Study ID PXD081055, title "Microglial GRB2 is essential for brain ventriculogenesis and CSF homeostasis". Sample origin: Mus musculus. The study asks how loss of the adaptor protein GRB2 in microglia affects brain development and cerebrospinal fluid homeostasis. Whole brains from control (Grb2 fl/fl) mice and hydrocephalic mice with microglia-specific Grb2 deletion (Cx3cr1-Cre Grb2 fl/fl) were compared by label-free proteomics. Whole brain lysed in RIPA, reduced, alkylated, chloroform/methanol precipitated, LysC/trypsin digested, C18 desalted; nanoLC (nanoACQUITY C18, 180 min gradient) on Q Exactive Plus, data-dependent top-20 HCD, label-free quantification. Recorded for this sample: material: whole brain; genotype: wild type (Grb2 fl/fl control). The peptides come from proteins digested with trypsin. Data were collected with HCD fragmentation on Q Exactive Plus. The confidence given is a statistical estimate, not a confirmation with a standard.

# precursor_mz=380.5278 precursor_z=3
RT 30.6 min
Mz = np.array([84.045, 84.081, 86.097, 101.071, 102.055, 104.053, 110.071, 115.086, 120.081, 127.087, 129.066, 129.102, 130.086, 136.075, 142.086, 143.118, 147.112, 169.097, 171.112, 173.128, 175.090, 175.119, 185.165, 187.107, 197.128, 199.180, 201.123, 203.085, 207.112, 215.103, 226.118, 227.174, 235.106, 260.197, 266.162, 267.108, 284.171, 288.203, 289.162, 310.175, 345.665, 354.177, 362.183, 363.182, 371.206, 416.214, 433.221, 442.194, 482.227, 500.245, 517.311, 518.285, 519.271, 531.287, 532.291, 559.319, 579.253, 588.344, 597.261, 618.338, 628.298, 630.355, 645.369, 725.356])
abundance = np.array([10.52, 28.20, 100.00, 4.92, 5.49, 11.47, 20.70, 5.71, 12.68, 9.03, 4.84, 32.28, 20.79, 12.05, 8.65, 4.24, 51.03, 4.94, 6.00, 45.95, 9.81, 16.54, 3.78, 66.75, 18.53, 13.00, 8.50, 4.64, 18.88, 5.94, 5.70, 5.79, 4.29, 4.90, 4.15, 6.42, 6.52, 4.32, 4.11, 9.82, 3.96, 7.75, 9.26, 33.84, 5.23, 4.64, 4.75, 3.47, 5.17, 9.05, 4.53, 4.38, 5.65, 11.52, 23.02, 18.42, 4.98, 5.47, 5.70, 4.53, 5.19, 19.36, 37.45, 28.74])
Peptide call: DVSLPQSEHK (0.99)
Elemental formula: C48H78N14O18 | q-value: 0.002 | From protein: Ganglioside-induced differentiation-associated protein 1-like 1 (Gdap1l1, Q8VE33) | Protein positions: 79-88 | Stretches of unproven order: D1-V2, S3-L4
Assigned peaks: Imm-L/I 86.097 | a(2)+ 187.107 | y(1)+ 147.112 | SL-CO internal 173.128 | y(6)++ 363.182 | y(1)-H2O+ 129.102 | y(6)+ 725.356 | Imm-K-NH3 84.081 | y(1)-NH3+ 130.086 | Imm-H 110.071 | y(3)++ 207.112 | Imm-E-H2O 84.045 | y(4)+ 500.245 | SL internal 201.123 | y(6)-H2O++ 354.177 | y(2)+ 284.171 | EH internal 267.108 | b(2)+ 215.103 | PQ internal 226.118 | Imm-E 102.055 | y(5)+ 628.298 | PQSEH internal 579.253 | Imm-Q 101.071 | y(2)-H2O+ 266.162 | PQSE internal 442.194